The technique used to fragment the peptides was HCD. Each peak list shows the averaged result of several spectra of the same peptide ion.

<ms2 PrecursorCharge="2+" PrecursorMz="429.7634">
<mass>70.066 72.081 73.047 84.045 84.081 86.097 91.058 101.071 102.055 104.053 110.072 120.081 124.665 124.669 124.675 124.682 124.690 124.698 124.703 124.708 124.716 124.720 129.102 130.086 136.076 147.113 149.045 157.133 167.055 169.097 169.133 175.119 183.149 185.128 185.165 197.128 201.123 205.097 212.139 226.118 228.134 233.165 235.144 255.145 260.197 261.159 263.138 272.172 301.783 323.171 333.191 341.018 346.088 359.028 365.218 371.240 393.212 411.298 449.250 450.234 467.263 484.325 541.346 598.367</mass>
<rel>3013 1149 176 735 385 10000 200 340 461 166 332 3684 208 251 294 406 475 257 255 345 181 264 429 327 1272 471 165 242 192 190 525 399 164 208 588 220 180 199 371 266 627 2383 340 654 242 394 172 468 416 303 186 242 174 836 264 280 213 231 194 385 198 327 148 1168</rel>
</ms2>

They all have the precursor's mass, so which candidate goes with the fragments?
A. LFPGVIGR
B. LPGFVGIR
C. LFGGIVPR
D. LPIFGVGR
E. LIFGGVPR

C - LFGGIVPR.

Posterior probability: 99%
Assigned peaks:
70.066  immonium P
72.081  immonium V
86.097  immonium L/I
120.081  immonium F
169.133  internal VP-CO
175.119  y1
197.128  internal VP
205.097  internal FG
228.134  internal GGI
233.165  a2
255.145  y2-NH3
261.159  b2
272.172  y2
371.240  y3
484.325  y4
541.346  y5
598.367  y6